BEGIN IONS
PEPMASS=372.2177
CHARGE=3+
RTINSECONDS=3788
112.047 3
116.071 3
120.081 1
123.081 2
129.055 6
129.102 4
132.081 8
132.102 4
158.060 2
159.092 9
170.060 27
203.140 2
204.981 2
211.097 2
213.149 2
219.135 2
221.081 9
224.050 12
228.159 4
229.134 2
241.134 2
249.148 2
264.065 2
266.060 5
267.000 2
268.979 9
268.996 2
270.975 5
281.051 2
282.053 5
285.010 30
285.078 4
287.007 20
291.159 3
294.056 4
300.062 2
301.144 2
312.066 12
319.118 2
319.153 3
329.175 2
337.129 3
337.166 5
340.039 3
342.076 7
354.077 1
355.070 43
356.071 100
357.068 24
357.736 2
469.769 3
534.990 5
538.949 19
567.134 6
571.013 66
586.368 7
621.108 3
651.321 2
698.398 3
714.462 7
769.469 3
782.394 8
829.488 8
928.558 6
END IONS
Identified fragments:
132.102: y1
203.140: y2
586.368: y5
714.462: y6
357.736: y6++
829.488: y7
928.558: y8
782.394: b6-NH3
159.092: imm(W)
Ranked matches: {"WVDKNRLAL": "90%"}
Chemical formula: C51H83N15O13 | Intensity explained: 9% | Cleavages seen: 6 of 8 | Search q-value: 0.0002 | Taxon: Homo sapiens | Order not shown by the fragments: N5-L7

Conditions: Sampled organism(s): Homo sapiens. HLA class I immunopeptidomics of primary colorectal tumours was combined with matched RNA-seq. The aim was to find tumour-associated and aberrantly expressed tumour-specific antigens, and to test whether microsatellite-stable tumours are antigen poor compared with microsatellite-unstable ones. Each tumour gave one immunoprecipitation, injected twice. Experimental condition: material: primary tumor tissue (colon); clinical group: gastrointestinal stromal tumor; extract: HLA class I peptides (W6/32 immunoprecipitation). These peptides were analyzed without prior protease digestion. MS/MS acquired on Orbitrap Ascend.